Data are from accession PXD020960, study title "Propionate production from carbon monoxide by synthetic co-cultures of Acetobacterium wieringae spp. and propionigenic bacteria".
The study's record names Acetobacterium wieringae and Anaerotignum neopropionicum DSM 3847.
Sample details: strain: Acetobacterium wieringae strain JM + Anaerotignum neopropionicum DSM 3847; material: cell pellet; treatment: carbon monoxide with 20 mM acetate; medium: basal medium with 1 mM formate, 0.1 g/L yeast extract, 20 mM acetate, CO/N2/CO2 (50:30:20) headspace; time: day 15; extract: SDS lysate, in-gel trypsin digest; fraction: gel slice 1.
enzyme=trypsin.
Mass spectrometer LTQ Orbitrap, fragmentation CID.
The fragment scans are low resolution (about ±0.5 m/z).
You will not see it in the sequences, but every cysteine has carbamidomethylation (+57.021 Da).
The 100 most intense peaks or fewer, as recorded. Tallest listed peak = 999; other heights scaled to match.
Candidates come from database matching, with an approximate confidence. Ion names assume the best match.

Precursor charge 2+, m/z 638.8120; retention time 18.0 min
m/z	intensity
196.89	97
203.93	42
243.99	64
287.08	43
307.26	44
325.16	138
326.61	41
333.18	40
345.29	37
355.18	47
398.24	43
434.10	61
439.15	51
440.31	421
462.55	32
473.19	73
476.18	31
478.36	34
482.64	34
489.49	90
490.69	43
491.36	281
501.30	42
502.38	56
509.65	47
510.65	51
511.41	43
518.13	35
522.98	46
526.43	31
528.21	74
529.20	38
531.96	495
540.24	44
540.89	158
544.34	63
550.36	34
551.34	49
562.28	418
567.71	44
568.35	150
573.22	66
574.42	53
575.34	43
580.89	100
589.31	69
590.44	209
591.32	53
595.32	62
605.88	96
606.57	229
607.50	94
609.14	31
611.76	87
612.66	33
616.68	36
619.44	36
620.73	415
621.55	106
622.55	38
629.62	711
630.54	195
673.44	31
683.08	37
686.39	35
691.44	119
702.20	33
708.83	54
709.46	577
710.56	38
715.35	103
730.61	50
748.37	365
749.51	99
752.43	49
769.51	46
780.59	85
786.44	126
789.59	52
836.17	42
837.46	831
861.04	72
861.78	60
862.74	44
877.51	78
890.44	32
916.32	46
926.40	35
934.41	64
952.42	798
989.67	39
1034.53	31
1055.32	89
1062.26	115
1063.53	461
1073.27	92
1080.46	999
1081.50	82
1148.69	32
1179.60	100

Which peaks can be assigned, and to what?
y3 +EGK = 333.18, y5 +GT = 491.36, y6 +A = 562.28, y7 +F = 709.46, y8 +A = 780.59, y9 +G = 837.46, y10 +D = 952.42, y11 +Q = 1080.46, y11^2+ = 540.89, y12 +V = 1179.60, y12^2+ = 590.44, b3 +PVQ = 325.16, b4 +D = 440.31, b6 +GA = 568.35, b7 +F = 715.35, b8 +A = 786.44, y6-18 = 544.34, y7-18 = 691.44, y10-18 = 934.41, y11-17 = 1063.53, y11-18^2+ = 531.96, b3-18 = 307.26, b6-18 = 550.36, b6-17 = 551.34, b10-18 = 926.40, precursor-18^2+ = 629.62, y7 iso1 = 710.56, y11 iso1 = 1081.50

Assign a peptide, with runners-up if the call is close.
PVQDGAFAGTEGK
Estimated confidence: 99%

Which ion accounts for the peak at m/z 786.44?
The ion b8 accounts for m/z 786.44: the first 8 residues (PVQDGAFA), charge 1+.

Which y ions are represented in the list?
y3, y5, y6, y7, y8, y9, y10, y11 and y12.